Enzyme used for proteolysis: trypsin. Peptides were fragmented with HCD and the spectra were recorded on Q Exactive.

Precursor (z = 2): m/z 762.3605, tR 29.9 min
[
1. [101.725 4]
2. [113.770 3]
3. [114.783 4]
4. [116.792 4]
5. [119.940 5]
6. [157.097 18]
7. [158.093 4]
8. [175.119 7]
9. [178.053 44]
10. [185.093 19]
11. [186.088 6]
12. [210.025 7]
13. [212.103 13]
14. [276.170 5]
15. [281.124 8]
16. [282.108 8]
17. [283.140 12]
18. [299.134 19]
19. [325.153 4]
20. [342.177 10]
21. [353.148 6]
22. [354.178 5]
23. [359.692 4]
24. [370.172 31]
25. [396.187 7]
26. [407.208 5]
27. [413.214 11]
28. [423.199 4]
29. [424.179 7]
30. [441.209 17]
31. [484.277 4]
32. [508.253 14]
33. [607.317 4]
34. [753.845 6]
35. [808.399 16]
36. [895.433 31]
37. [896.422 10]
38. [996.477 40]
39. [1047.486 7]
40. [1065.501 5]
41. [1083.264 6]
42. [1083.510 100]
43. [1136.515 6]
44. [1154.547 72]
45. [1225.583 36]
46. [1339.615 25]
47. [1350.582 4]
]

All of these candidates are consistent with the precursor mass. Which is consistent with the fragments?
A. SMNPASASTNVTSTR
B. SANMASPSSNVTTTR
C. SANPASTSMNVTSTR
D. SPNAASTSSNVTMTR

D fits best.

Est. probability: 0.99
Assignments:
ion	m/z
a2	157.097
y1-NH3	158.093
y1	175.119
b2	185.093
internal-NA	186.088
internal-PN	212.103
y2	276.170
b3-H2O	281.124
b3-NH3	282.108
internal-PNA	283.140
b3	299.134
a4	342.177
b4-NH3	353.148
internal-PNAA	354.178
b4	370.172
y7-NH3²⁺	396.187
y3	407.208
a5	413.214
b5-H2O	423.199
b5-NH3	424.179
b5	441.209
y4	508.253
precursor-NH3²⁺	753.845
y7	808.399
y8	895.433
y9	996.477
y10-H2O	1065.501
y10	1083.510
y11	1154.547
y12	1225.583
y13	1339.615